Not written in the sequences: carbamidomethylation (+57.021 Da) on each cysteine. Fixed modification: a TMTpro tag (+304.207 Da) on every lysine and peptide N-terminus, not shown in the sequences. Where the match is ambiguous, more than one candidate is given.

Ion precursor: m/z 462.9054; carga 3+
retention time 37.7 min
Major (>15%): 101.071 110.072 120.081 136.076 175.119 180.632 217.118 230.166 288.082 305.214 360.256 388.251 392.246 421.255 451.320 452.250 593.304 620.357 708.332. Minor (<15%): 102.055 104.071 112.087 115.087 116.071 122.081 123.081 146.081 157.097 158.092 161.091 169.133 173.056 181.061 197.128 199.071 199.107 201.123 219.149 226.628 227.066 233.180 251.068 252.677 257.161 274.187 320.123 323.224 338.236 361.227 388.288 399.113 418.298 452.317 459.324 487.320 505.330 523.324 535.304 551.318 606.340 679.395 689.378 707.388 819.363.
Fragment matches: y1 (175.119), y2 (274.187), y3 (421.255), y5 (593.304), y6 (708.332), b1 (452.250), b2 (551.318), y1-NH3 (158.092), y2-NH3 (257.161), y7-NH3 (819.363), b2-CH4SO (487.320), a2 (523.324), internal DGD (288.082), internal GDF (320.123), immonium Q (101.071), immonium R-NH3 (112.087), immonium F (120.081), tag ion (305.214)
Peptide call: M(ox)VQDGDFVR
Conf.: 99%
Modifications: oxidation on M1
Formula: C53[13C]7H96N14[15N]2O19S
Share of listed intensity explained: 47%
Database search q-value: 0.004
Source protein: Peptidyl-prolyl cis-trans isomerase FKBP10 (FKBP10, Q96AY3)
Position in protein: 170-178
Protein's organism: Homo sapiens
Observed mass: 1385.694 Da

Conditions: This sample is of Homo sapiens origin. Recorded for this sample: strain: HEK293; material: cells; fraction: 2. The digesting enzyme was trypsin. Spectra were recorded on Q Exactive using HCD fragmentation.